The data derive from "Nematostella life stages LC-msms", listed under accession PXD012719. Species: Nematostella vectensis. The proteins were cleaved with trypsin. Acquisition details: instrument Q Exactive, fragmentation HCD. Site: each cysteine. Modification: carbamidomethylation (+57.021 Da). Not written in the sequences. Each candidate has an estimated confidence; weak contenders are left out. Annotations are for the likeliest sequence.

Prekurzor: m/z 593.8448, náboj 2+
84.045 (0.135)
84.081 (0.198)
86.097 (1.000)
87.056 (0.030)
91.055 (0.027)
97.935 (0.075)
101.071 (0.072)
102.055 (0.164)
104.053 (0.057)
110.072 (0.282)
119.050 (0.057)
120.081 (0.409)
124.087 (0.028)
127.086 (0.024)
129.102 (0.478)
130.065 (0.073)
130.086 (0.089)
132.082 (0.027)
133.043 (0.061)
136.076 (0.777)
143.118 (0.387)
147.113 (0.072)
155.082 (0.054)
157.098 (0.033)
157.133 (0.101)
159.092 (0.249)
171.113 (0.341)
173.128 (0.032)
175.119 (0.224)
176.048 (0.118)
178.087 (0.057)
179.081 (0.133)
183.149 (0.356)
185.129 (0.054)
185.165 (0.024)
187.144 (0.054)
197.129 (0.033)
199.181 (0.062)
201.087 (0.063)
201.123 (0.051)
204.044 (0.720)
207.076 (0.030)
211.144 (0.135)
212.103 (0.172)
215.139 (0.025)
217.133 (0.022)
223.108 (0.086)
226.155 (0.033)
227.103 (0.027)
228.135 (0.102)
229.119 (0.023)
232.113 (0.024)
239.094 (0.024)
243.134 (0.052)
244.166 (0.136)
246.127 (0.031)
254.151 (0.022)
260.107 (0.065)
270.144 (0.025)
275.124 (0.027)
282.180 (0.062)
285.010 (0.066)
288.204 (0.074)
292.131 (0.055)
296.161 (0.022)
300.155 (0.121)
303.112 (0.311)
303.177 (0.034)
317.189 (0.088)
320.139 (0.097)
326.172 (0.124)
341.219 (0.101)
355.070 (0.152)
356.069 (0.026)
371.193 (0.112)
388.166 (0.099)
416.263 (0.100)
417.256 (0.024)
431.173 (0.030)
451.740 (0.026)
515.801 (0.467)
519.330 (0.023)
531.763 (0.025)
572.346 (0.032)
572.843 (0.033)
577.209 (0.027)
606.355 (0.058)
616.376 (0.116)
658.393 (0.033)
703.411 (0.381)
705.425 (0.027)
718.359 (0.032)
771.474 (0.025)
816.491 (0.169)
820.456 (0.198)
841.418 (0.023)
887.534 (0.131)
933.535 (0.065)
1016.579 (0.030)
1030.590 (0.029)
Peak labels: 175.119 (y1); 303.177 (y2); 416.263 (y3); 616.376 (y5); 703.411 (y6); 816.491 (y7); 887.534 (y8); 1016.579 (y9); 171.113 (b2); 300.155 (b3); 371.193 (b4); 143.118 (a2); 84.045 (immonium E-H2O); 86.097 (immonium L/I); 101.071 (immonium Q); 102.055 (immonium E)
Match: GLEALSSIIQR
Chance of being right: 99%
Also possible: none
Modifications: none | Molecular formula: C51H91N15O17 | Theoretical neutral mass: 1185.6717 Da | Error: +2.8 ppm | Share of listed intensity explained: 29%